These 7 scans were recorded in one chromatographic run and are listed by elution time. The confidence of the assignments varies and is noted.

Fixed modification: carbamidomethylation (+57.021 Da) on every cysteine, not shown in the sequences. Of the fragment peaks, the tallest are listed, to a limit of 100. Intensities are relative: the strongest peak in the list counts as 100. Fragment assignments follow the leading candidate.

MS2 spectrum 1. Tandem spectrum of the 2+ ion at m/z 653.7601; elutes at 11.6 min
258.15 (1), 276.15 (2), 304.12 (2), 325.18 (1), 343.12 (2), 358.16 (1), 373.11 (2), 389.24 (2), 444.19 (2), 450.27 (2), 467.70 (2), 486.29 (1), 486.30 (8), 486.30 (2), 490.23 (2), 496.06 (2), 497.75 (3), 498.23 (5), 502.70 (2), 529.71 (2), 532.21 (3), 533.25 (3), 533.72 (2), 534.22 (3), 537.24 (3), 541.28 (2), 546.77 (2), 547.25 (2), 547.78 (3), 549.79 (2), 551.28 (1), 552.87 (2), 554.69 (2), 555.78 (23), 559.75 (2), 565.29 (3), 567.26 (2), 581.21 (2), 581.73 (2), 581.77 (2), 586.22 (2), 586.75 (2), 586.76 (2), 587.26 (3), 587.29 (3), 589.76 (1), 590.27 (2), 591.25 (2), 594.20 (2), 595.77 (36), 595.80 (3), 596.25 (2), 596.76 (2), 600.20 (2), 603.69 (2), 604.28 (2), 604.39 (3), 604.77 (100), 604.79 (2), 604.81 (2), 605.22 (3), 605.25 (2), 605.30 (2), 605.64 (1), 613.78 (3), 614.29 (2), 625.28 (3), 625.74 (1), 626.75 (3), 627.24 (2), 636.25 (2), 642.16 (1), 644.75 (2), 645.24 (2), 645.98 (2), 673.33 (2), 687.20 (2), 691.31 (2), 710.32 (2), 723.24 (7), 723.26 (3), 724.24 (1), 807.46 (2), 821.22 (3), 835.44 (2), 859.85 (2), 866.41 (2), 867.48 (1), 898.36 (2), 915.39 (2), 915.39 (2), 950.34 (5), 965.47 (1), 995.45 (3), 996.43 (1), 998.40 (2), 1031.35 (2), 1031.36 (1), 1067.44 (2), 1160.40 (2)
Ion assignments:
- y2-H2O, 258.15
- y2, 276.15
- b4-H3PO4, 343.12
- y3, 389.24
- y4, 486.30
- y8^2, 498.23
- y9^2, 581.73
- parent-H3PO4^2, 604.77
- parent-H2O^2, 644.75
- parent-NH3^2, 645.24
- y6, 710.32
- b7-H3PO4, 723.24
- b7, 821.22
- y7, 866.41
- y8, 995.45
- b9, 1031.36
- b10, 1160.40
Best hit: GSS[Phospho]ERGS[Phospho]PIEK (fairly high, 85%); or GS[Phospho]SERGS[Phospho]PIEK (very low, 10%)
Intensity explained: 39% | Species: Homo sapiens

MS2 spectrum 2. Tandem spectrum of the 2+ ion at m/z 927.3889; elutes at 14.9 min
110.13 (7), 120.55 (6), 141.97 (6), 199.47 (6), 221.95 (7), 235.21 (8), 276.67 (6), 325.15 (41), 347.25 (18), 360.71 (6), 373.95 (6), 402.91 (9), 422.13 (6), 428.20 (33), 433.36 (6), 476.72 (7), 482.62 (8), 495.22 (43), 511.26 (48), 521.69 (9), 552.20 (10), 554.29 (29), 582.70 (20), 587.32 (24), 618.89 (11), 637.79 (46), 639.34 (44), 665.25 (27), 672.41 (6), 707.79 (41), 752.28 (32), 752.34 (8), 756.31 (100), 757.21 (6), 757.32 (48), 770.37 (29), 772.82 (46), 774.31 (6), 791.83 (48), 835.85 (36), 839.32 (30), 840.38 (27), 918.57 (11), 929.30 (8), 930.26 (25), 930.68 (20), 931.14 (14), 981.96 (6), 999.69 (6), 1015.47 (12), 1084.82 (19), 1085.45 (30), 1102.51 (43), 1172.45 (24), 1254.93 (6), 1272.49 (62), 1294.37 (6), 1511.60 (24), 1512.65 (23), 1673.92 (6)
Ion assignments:
- b4-H2O, 325.15
- b6, 511.26
- y5, 665.25
- y14^2, 707.79
- y6, 752.28
- b9-H2O, 752.34
- y15^2, 756.31
- b9, 770.37
- y16^2, 791.83
- y7, 839.32
- b12, 1015.47
- b13, 1102.51
- y12, 1272.49
- y15, 1511.60
Best hit: SPSAPAATSSASSSTSSY[Phospho]K (fairly high, 90%)
Intensity explained: 42% | Species: Homo sapiens

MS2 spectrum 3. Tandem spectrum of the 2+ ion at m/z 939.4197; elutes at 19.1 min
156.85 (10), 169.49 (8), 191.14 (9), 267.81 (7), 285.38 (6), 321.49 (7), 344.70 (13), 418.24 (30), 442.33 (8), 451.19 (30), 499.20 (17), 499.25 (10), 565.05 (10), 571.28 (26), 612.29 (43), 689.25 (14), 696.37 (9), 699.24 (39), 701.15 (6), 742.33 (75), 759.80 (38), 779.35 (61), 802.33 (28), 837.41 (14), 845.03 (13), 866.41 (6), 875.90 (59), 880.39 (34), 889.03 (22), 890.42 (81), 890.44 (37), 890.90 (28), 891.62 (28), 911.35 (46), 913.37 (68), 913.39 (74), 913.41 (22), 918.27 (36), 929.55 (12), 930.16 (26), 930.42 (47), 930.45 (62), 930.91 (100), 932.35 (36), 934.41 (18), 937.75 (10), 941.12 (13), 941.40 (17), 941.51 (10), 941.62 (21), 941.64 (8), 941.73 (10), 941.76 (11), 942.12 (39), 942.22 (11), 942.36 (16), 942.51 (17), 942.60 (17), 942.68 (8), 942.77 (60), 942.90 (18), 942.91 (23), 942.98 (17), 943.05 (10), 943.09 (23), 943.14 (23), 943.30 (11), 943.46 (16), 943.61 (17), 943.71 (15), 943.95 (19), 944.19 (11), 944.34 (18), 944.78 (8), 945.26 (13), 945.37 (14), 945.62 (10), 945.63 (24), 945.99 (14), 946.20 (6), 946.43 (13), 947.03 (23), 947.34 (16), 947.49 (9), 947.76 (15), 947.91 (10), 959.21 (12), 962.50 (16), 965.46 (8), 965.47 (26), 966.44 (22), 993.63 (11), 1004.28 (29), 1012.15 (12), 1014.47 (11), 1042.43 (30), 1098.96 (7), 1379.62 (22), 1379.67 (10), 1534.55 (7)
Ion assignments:
- y4, 418.24
- b3, 499.20
- b4, 612.29
- parent-H3PO4^2, 890.42
- b7, 913.37
- parent-H2O^2, 930.42
- parent-NH3^2, 930.91
- y9, 965.46
- b8, 1042.43
- y13, 1379.62
Best hit: VY[Phospho]RIEGDETSTEAATR (fairly high, 90%)
Intensity explained: 20% | Species: Homo sapiens

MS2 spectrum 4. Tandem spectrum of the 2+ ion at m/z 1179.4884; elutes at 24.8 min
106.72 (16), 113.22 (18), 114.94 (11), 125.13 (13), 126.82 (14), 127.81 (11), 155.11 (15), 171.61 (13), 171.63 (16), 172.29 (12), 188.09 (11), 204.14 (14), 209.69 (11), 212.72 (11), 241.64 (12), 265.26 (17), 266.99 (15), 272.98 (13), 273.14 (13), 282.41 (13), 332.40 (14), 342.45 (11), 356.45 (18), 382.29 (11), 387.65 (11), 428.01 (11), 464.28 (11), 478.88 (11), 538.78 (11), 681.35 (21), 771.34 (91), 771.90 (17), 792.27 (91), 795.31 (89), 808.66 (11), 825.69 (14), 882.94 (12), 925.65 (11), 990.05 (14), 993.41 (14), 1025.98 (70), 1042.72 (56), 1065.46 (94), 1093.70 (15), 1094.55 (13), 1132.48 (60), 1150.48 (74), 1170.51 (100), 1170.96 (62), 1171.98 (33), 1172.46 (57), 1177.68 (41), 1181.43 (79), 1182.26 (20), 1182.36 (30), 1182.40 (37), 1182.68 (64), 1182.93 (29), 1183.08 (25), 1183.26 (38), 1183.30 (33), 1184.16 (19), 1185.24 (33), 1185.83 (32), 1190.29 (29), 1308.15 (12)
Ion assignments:
- b7, 771.34
- y6, 792.27
- parent-NH3^2, 1170.96
Best hit: DDIIENAPTTHTEEY[Phospho]SGEEK (low, 55%)

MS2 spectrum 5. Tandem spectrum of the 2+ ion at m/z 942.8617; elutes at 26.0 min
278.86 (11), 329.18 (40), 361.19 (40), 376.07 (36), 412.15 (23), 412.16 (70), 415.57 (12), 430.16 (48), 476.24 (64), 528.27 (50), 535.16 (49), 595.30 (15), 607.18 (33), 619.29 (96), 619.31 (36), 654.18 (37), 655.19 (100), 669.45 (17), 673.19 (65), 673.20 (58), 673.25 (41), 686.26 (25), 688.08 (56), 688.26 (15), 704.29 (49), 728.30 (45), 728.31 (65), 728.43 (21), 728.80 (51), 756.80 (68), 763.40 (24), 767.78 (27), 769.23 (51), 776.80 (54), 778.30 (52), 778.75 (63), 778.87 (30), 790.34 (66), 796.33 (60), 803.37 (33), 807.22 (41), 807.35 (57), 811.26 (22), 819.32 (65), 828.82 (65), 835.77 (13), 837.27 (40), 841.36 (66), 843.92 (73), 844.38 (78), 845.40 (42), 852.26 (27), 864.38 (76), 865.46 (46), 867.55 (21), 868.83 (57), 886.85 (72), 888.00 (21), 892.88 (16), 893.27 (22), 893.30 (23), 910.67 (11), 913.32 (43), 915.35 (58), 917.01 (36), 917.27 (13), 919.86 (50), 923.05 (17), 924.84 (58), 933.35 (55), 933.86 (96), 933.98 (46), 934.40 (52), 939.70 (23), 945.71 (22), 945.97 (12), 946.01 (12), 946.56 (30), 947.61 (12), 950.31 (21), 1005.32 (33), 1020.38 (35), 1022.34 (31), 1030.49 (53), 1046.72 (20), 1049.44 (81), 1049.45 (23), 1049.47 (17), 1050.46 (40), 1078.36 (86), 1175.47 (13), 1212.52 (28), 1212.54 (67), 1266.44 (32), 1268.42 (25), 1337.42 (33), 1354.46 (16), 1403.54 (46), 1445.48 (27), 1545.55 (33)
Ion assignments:
- b7-H2O, 412.16
- b7, 430.16
- y6, 619.29
- b8-H2O, 655.19
- b8, 673.20
- y14^2, 756.80
- y15-NH3^2, 776.80
- y8-NH3, 790.34
- y8, 807.35
- y16^2, 828.82
- y9, 864.38
- b10, 893.27
- parent-H2O^2, 933.86
- y11, 1049.45
- b12, 1078.36
- y12, 1212.52
- b14, 1266.44
Best hit: GGGGSGGY[Phospho]YGQGGMSGGGWR (fairly high, 90%)
Intensity explained: 25% | Species: Homo sapiens

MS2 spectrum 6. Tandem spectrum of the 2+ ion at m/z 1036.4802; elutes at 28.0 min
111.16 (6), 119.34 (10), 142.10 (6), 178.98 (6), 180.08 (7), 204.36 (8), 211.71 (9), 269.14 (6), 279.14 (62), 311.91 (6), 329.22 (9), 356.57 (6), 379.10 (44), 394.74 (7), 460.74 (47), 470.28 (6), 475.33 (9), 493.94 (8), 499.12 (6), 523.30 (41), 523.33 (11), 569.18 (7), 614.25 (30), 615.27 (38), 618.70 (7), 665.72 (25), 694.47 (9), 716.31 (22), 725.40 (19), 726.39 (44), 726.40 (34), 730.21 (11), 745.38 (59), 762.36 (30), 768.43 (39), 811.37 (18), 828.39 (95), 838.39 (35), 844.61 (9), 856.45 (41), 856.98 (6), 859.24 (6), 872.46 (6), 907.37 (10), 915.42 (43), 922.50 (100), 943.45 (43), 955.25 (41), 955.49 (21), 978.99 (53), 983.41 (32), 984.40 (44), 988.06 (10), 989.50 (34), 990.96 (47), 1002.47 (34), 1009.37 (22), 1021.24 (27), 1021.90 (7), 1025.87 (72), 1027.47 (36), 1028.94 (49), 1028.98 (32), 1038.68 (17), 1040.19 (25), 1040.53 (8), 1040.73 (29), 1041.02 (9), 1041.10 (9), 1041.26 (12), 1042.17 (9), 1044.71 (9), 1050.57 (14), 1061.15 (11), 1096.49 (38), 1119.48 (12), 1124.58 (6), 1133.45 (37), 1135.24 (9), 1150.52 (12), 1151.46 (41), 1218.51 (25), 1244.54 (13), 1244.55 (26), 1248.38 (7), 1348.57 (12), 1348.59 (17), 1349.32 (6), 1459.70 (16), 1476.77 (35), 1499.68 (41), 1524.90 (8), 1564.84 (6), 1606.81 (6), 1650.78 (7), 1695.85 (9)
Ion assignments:
- y6, 725.40
- b6-NH3, 811.37
- b6, 828.39
- y14-NH3^2, 907.37
- y8, 955.49
- parent-H2O^2, 1027.47
- b9, 1218.51
- y10, 1244.55
Best hit: KLEY[Phospho]TICETEPEQPVR (fairly high, 90%)
Intensity explained: 11% | Species: Homo sapiens

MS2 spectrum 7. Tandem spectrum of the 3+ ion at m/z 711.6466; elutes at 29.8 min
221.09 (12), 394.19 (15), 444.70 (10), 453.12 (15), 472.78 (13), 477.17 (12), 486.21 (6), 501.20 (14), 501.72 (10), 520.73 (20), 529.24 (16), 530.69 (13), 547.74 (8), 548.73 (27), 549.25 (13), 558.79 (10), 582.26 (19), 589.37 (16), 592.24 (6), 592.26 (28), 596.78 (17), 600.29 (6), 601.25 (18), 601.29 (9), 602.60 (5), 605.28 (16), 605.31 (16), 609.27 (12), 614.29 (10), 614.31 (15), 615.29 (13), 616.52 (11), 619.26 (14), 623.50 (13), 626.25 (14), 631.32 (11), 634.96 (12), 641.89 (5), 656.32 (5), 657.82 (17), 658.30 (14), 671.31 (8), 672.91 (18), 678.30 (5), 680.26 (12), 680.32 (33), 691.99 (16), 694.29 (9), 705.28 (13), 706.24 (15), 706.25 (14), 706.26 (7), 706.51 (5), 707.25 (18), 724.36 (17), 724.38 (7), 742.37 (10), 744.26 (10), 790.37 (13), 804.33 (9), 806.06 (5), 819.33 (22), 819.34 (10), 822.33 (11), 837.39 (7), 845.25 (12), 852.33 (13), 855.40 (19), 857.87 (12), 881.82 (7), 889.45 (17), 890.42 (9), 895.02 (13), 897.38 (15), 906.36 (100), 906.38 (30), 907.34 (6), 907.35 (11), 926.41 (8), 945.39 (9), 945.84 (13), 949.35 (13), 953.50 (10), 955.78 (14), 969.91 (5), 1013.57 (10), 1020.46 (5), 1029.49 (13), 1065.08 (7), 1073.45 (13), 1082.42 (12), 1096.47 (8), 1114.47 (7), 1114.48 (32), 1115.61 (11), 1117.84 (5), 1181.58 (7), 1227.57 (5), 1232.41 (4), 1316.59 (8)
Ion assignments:
- y3, 477.17
- y8-NH3^2, 501.72
- b10^2, 529.24
- b11-H2O^2, 548.73
- y10^2, 582.26
- b12-H2O^2, 605.28
- b12^2, 614.29
- y12^2, 705.28
- y5, 706.25
- b7, 724.36
- y14-H2O^2, 804.33
- y6, 819.33
- b8-H2O, 837.39
- b8, 855.40
- y7, 906.36
- b11-H2O, 1096.47
- b11, 1114.48
- b12, 1227.57
Best hit: IIHGSESMDSGISLDNSY[Phospho]K (high, 99%)
Intensity explained: 27% | Species: Homo sapiens

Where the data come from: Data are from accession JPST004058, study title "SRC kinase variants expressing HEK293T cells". The sample was taken from Homo sapiens. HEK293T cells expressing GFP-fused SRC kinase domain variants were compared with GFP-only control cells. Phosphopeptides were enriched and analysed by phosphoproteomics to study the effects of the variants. The peptides come from proteins digested with trypsin.